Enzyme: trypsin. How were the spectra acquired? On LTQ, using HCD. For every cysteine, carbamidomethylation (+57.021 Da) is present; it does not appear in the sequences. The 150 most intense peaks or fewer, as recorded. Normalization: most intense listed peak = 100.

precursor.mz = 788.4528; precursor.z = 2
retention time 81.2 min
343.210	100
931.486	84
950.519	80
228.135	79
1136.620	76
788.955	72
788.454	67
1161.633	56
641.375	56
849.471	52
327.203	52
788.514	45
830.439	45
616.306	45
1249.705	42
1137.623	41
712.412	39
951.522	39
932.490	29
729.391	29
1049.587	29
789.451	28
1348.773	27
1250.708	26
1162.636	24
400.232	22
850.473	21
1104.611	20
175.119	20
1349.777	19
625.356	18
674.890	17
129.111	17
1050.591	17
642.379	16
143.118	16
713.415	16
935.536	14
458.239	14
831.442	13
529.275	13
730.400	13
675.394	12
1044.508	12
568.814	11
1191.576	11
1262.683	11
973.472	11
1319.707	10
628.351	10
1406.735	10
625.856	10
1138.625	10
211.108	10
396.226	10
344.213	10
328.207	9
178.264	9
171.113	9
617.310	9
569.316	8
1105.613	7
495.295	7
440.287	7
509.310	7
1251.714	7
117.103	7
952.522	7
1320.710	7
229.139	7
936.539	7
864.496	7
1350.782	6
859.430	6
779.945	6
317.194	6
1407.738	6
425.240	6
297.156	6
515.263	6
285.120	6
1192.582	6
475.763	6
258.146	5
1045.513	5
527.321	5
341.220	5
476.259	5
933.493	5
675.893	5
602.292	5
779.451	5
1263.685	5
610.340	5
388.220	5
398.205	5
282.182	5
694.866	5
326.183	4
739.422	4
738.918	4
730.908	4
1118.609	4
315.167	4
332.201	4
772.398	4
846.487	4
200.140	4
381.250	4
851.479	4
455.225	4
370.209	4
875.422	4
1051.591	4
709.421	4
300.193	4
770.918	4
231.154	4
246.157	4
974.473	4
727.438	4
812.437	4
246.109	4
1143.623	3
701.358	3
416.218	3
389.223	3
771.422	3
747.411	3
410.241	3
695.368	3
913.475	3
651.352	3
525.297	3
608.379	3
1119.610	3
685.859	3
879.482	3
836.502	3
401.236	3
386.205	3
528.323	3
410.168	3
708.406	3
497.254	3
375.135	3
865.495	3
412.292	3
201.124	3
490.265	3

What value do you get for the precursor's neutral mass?
1574.891 Da, i.e. (m/z − 1.00728) × 2.

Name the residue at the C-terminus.
Residue: arginine (R).

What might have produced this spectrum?
VQVLSVTHAPQVAAR
Reliability: 99%
Alternatives: none

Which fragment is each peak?
y1	175.119
y2	246.157
y3	317.194
y6	641.375
y7	712.412
y8	849.471
y8++	425.240
y9	950.519
y9++	475.763
y10	1049.587
y10++	525.297
y11	1136.620
y11++	568.814
y12	1249.705
y12++	625.356
y13	1348.773
y13++	674.890
y14++	738.918
b2	228.135
b3	327.203
b4	440.287
b5	527.321
b7	727.438
b8	864.496
b9	935.536
y11-H2O	1118.609
b2-NH3	211.108
b5-H2O	509.310
b6-H2O	608.379
b7-H2O	709.421
b8-H2O	846.487
b11-NH3	1143.623
a2	200.140
a4	412.292
a8	836.502
prec-H2O++	779.451
prec-NH3++	779.945
prec++	788.454
internal VA-CO	143.118
internal VA	171.113
internal LS	201.124
internal VLS-H2O	282.182
internal APQ	297.156
internal VLS	300.193
internal QVL	341.220
internal QVAA	370.209
internal APQV	396.226
b2 M+1	229.139
b3 M+1	328.207
b5 M+1	528.323
y11++ M+1	569.316
y12++ M+1	625.856
y6 M+1	642.379
y13++ M+1	675.394
y13++ M+2	675.893
y7 M+1	713.415
y14++ M+1	739.422
prec++ M+1	788.955
prec++ M+2	789.451
y8 M+1	850.473
y8 M+2	851.479
b8 M+1	865.495
b9 M+1	936.539
y9 M+1	951.522
y9 M+2	952.522
y10 M+1	1050.591
y10 M+2	1051.591
y11-H2O M+1	1119.610
y11 M+1	1137.623
y11 M+2	1138.625
y12 M+1	1250.708
y12 M+2	1251.714
y13 M+1	1349.777
y13 M+2	1350.782

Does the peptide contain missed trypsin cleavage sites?
No missed cleavages.

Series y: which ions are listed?
y1, y2, y3, y6, y7, y8, y9, y10, y11, y12, y13 and y14.

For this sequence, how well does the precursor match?
theoretical_mz=788.4519; error=+1.1 ppm.